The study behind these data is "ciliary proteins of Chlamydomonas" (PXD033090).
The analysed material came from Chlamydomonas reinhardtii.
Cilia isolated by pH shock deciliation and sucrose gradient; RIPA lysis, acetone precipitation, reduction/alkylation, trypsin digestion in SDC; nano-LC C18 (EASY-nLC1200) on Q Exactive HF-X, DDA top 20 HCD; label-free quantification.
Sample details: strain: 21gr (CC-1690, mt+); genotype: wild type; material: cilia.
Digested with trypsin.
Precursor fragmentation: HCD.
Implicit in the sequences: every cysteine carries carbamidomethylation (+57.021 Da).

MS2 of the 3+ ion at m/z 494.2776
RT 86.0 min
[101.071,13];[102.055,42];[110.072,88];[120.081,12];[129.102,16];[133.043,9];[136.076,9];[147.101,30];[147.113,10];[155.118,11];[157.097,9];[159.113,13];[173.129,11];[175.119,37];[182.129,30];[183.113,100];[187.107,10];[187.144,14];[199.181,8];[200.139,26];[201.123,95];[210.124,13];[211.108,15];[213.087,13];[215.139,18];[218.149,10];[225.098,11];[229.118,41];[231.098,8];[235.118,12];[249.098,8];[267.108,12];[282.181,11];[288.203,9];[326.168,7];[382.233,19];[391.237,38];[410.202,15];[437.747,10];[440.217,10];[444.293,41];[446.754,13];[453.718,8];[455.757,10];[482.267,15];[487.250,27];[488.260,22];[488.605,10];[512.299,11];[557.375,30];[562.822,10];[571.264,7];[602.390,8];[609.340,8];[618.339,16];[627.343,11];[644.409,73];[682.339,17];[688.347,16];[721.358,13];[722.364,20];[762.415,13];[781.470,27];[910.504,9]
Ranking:
#1 QVETLEHSLGVLR [firm, 99%]
Modified residues: none
Calculated monoisotopic mass: 1479.8045 Da
Mass error: +4.3 ppm
Matched intensity: 74%
Bond coverage: 10 of 12
Organism: Chlamydomonas reinhardtii
Observed mass: 1479.811 Da
Interpreted peaks: 175.12: y1 | 288.20: y2 | 444.29: y4 | 557.38: y5 | 644.41: y6 | 781.47: y7 | 391.24: y7^2 | 910.50: y8 | 455.76: y8^2 | 512.30: y9^2 | 562.82: y10^2 | 627.34: y11^2 | 382.23: y7-H2O^2 | 446.75: y8-H2O^2 | 618.34: y11-H2O^2 | 210.12: b2-H2O | 211.11: b2-NH3 | 440.22: b4-H2O | 682.34: b6-H2O | 410.20: b7-H2O^2 | 453.72: b8-H2O^2 | 101.07: a1 | 200.14: a2 | 488.61: parent-NH3^3 | 129.10: internal-GV-CO | 157.10: internal-GV | 173.13: internal-SL-CO | 183.11: internal-SL-H2O | 187.14: internal-TL-CO | 201.12: internal-SL | 213.09: internal-ET-H2O | 215.14: internal-TL | 225.10: internal-HS | 229.12: internal-VE | 231.10: internal-ET | 249.10: internal-EH-H2O | 267.11: internal-EH | 102.06: immonium E | 110.07: immonium H